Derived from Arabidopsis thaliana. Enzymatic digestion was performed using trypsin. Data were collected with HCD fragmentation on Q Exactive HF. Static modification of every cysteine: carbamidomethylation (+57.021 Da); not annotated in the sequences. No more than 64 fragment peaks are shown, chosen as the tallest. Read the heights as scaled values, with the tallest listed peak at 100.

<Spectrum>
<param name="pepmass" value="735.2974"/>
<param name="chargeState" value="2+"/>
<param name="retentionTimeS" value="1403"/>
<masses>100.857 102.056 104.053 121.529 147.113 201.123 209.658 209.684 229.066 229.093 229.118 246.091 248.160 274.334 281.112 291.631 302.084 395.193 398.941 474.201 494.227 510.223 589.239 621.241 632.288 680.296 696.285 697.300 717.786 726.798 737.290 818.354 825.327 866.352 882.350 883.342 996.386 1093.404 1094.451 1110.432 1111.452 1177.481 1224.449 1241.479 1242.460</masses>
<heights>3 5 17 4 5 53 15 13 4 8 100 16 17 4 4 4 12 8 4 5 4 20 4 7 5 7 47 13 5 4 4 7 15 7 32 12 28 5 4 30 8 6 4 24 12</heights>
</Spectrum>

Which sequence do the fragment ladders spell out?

Neutral mass 1468.580 Da (precursor m/z 735.2974, 2+).

y ladder (C-terminus first), start = water + proton (19.018):
y1 147.113: +128.095 = K
y2 248.160: +101.047 = T
y3 395.193: +147.033 = M(+15.99)
y4 510.223: +115.030 = D
y(n) 696.285: +186.062 = a gap consistent with W, or A + D, or E + G
y(n) 825.327: +129.042 = E
y(n) 882.350: +57.023 = G
y(n) 996.386: +114.036 = N
y(n) 1110.432: +114.046 = N
y(n) 1241.479: +131.047 = M
How far from the last y ion to MH+? 228.11 = a gap consistent with D + L/I, or E + V, or M + P

In the b series, reading runs from the N-terminus and begins at a proton (1.007):
b2 229.118: +228.111 = a gap consistent with D + L/I, or E + V, or M + P
b4 474.201: +245.083 = a gap consistent with M + N

Together the steps give [228.111]MNNGE[186.062]DM(ox)TK, with each open stretch written as its mass.

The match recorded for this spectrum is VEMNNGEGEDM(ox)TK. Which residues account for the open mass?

Gap 228.111 -> VE (228.111)
Gap 186.062 -> GE (186.064)
Its calculated mass is 1468.581 Da, and the precursor gives 1468.580.

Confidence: 99%
Fragment matches: y1 at 147.113 | y2 at 248.160 | y3 at 395.193 | y4 at 510.223 | y6 at 696.285 | y7 at 825.327 | y8 at 882.350 | y9 at 996.386 | y10 at 1110.432 | y11 at 1241.479 | y11(2+) at 621.241 | b2 at 229.118 | b4 at 474.201 | y6-CH4SO at 632.288 | y8-CH4SO at 818.354 | y10-NH3 at 1093.404 | y11-CH4SO at 1177.481 | y11-NH3 at 1224.449 | y11-CH4SO(2+) at 589.239 | a2 at 201.123 | internal NN at 229.093 | internal MN at 246.091 | immonium E at 102.056 | immonium M at 104.053